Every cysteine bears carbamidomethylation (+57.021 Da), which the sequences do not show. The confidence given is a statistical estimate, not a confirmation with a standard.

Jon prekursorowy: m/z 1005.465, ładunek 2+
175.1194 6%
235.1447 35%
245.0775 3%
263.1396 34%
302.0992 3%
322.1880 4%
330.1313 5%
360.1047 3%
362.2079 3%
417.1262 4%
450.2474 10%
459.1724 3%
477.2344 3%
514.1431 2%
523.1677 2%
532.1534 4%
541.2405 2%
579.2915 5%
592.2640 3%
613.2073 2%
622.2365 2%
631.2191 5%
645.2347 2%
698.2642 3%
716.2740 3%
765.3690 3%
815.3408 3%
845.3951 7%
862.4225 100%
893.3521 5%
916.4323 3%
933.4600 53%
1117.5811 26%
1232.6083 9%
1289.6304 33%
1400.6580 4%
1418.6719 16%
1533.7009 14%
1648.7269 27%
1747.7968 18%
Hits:
1. YVVDDEGDLAAPWEQFR [0.99]
PTMs: none | Molecular formula: C91H128N22O30 | Cleavages seen: 14 of 16 | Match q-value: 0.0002 | Protein's organism: Streptomyces rimosus | Observed mass: 2008.915 Da
Fragment annotation: y1 at 175.1194, a2 at 235.1447, int. DE at 245.0775, b2 at 263.1396, int. DEG at 302.0992, y2 at 322.1880, int. VDD at 330.1313, int. DDE at 360.1047, b3 at 362.2079, int. DDEG at 417.1262, y3 at 450.2474, int. VDDE at 459.1724, b4 at 477.2344, int. PWEQ at 541.2405, y4 at 579.2915, b5 at 592.2640, y5 at 765.3690, y6-NH3 at 845.3951, y6 at 862.4225, b8 at 893.3521, y7-NH3 at 916.4323, y7 at 933.4600, y9 at 1117.5811, y10 at 1232.6083, y11 at 1289.6304, y12-H2O at 1400.6580, y12 at 1418.6719, y13 at 1533.7009, y14 at 1648.7269, y15 at 1747.7968

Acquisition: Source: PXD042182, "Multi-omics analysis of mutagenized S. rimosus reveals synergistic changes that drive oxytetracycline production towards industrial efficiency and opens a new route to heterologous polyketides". The biological material was derived from Streptomyces rimosus subsp. rimosus. The sample: material: cells. The digesting enzyme was trypsin. The mass spectrometer was Q Exactive HF. Multiply charged fragments may be listed at their singly charged m/z, since the data were charge-deconvoluted.